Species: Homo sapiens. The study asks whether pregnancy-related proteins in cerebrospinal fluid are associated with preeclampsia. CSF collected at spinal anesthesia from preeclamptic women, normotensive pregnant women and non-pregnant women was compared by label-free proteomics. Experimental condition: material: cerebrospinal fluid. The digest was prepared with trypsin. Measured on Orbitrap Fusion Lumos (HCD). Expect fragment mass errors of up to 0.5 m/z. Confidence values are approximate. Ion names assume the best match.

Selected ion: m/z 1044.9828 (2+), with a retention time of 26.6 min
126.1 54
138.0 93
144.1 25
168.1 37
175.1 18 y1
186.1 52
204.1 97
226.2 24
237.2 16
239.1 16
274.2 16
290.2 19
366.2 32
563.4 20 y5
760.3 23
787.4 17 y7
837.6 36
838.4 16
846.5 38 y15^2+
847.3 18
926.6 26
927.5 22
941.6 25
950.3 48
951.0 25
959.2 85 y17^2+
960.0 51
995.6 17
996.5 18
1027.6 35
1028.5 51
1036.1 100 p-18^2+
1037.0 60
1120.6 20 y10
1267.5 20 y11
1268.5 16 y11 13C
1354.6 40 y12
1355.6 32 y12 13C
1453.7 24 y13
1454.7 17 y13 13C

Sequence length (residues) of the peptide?
Residue count: 19.

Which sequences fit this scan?
ATPQHTVSFTCESHGFSPR
Confidence in the match: almost certain

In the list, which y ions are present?
y1, y5, y7, y10, y11, y12, y13, y15 and y17.

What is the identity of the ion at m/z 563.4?
That's y5 at m/z 563.4, in other words the last 5 residues (GFSPR), charge 1+.

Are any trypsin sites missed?
None.